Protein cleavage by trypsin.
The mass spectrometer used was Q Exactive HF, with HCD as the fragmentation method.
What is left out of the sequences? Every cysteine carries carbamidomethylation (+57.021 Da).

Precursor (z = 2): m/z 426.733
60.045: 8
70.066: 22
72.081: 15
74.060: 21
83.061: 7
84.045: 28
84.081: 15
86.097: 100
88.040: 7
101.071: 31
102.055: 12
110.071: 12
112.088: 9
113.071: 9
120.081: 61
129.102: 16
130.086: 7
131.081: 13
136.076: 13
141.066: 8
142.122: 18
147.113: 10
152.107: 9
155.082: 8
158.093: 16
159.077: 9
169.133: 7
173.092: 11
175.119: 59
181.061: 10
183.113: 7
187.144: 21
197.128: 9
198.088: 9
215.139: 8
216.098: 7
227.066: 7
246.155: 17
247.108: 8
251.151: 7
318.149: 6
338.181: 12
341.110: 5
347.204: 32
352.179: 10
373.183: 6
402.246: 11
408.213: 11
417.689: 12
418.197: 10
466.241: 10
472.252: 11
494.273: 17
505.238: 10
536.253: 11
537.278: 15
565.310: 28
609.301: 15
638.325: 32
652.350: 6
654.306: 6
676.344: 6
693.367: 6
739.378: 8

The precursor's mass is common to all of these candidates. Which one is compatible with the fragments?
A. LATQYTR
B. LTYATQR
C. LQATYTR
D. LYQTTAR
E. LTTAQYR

E fits best. Count of matched b and y ions: 2 for A, 4 for B, 2 for C, 4 for D and 7 for E.

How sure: confident, 99%
Marked peaks: y1 at 175.119; y2 at 338.181; y3 at 466.241; y4 at 537.278; y5 at 638.325; y6 at 739.378; b2 at 215.139; y1-NH3 at 158.093; b2-H2O at 197.128; a2 at 187.144; immonium T at 74.060; immonium Q-NH3 at 84.045; immonium L/I at 86.097; immonium Q at 101.071; immonium R-NH3 at 112.088; immonium Y at 136.076